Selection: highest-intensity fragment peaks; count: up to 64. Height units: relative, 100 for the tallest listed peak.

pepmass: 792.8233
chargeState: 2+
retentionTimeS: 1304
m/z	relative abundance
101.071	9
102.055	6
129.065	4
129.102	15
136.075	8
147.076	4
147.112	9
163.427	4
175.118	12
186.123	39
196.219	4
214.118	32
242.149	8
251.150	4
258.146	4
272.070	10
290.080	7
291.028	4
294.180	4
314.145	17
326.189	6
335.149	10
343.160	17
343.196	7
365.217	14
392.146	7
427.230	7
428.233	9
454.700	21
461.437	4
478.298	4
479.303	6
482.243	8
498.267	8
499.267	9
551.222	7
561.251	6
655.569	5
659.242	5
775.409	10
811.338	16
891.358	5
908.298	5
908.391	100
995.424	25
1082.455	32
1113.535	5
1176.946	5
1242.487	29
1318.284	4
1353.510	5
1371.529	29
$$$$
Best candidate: NVEC[+57.0215]SSPPYSEC[+57.0215]R
Match probability: 99%
Alternatives: -
PTMs: carbamidomethylation on C4 and carbamidomethylation on C12
Monoisotopic mass: 1583.6344 Da
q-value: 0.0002
Observed mass: 1583.632 Da
What each peak is: {"imm(E)": 102.055, "imm(Y)": 136.075, "y1": 175.118, "a2": 186.123, "b2": 214.118, "internal EC[+57.0215]-H2O": 272.070, "internal EC[+57.0215]": 290.080, "y2": 335.149, "b3": 343.160, "y7^2+": 454.700, "y4": 551.222, "b6-H2O": 659.242, "y6": 811.338, "y7-NH3": 891.358, "y7": 908.391, "y8": 995.424, "y9": 1082.455, "y10": 1242.487, "y11-H2O": 1353.510, "y11": 1371.529}

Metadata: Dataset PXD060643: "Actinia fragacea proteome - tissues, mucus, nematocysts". Sample species: Actinia fragacea. Recorded for this sample: extract: SDT buffer protein extract, trypsin digest. The protease used was trypsin. Tandem mass spectra were obtained on Q Exactive HF.